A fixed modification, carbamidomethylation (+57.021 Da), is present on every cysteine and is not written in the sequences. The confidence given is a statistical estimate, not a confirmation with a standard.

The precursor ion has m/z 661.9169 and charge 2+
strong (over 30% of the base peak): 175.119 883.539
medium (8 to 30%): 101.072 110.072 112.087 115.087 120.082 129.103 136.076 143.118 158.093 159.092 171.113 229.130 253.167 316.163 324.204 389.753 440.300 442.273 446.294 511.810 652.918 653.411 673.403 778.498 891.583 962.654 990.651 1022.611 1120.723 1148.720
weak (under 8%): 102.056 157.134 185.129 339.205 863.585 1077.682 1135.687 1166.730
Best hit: VALRPLQIVSAR
Assignment confidence: confident, 99%
Monoisotopic mass: 1321.8194 Da | Error: -0.1 ppm | Bonds covered: 8 of 11 | From protein: 40S ribosomal protein S7 (FUG_LOCUS323965, A0A2H3G577) | Position in protein: 42-53 | Measured neutral mass: 1321.819 Da | Residues whose order the peaks leave open: V1-A2, L3-R4, P5-L6
Assignments: {"883.539": "y(8)", "175.119": "y(1)", "440.300": "b(4)", "171.113": "b(2)", "778.498": "b(7)", "653.411": "precursor-NH3++", "891.583": "b(8)", "1148.720": "b(11)", "316.163": "y(3)-NH3", "652.918": "precursor-H2O++", "143.118": "a(2)", "990.651": "b(9)", "1022.611": "y(9)-NH3", "1120.723": "a(11)", "112.087": "Imm-R-NH3", "389.753": "b(7)++", "511.810": "y(9)-NH3++", "158.093": "y(1)-NH3", "229.130": "y(2)-NH3", "446.294": "b(8)++", "101.072": "Imm-Q", "673.403": "y(6)", "962.654": "a(9)", "442.273": "y(8)++", "157.134": "AL-CO internal", "863.585": "a(8)", "339.205": "PLQ internal", "1077.682": "b(10)", "185.129": "AL internal"}

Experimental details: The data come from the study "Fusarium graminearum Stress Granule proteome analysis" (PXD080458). Species of origin: Fusarium graminearum. Stress granule-enriched fraction separated by SDS-PAGE; bands excised and trypsin digested; EASY-nLC-1000 with PepMap C18, 90 min gradient; Q Exactive, positive mode, data-dependent top-10 HCD. Experimental condition: extract: stress granule-enriched fraction. Digestion enzyme: trypsin. Source instrument: Q Exactive.